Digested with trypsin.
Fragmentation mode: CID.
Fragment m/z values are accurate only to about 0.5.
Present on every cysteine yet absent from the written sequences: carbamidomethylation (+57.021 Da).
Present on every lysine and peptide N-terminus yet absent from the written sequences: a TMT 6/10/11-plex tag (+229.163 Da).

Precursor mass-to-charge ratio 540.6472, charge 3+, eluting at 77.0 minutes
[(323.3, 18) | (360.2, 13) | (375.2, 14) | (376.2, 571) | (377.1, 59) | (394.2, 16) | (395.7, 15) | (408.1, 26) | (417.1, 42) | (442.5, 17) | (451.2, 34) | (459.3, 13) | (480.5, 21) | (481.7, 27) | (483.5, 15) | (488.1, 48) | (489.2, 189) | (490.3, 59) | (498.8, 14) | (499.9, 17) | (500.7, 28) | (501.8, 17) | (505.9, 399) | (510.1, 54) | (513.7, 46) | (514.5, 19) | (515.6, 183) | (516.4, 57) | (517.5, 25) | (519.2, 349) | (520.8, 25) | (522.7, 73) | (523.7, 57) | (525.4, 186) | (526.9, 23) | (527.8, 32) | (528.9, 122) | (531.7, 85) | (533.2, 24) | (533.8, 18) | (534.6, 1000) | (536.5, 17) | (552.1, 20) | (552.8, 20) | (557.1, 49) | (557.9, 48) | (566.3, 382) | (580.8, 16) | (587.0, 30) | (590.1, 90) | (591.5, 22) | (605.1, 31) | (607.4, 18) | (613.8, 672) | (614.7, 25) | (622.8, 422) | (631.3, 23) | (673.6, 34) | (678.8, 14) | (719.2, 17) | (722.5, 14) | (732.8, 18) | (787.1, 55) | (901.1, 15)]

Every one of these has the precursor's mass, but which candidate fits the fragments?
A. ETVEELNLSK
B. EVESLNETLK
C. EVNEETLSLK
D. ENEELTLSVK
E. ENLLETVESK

B: EVESLNETLK.

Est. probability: 98%
Annotation:
precursor-18(3+) 534.6
b9-18(2+) 613.8
y1 376.2
b9(2+) 622.8
b8(2+) 566.3
y2 489.2
b7(2+) 515.6
y3 590.1
y1 13C 377.1
y2 13C 490.3
b5 787.1
y5(2+) 417.1
b6(2+) 451.2
b3 587.0
y9(2+) 631.3